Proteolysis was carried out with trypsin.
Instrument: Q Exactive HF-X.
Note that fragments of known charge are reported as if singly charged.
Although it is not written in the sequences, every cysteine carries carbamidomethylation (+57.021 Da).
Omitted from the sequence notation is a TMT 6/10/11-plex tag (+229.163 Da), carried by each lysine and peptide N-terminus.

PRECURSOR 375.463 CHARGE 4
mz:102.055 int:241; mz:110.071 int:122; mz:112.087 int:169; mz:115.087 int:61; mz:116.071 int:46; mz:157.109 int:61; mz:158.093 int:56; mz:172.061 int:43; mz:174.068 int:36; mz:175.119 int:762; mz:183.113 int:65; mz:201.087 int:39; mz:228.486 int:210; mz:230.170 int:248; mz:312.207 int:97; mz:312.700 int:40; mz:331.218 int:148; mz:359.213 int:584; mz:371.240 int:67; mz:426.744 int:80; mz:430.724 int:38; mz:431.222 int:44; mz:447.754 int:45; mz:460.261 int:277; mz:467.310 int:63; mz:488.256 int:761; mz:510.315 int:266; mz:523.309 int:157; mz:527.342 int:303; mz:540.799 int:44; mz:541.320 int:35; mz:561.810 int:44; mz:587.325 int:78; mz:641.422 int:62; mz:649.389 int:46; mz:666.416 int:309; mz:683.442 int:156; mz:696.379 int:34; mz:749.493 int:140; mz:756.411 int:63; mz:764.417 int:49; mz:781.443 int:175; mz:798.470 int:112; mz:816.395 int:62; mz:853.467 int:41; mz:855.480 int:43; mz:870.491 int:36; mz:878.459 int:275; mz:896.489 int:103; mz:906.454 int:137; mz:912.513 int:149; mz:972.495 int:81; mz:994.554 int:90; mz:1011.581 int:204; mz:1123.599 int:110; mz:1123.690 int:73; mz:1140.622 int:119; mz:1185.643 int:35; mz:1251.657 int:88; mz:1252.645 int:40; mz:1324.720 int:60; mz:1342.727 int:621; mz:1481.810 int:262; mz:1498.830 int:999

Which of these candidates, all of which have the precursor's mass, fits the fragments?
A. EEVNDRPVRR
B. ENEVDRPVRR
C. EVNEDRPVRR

It is A, EEVNDRPVRR.

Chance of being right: 99%
Annotation:
102.055	Imm-E
112.087	Imm-R-NH3
157.109	y1-H2O
158.093	y1-NH3
175.119	y1
228.486	y5^3
230.170	cleaved tag
331.218	y2
359.213	b1
447.754	y7-H2O^2
460.261	a2
488.256	b2
510.315	y4-NH3
527.342	y4
561.810	y9-H2O^2
587.325	b3
666.416	y5-NH3
683.442	y5
781.443	y6-NH3
798.470	y6
816.395	b5
912.513	y7
972.495	b6
994.554	y8-NH3
1011.581	y8
1123.599	y9-NH3
1140.622	y9
1324.720	b9
1498.830	precursor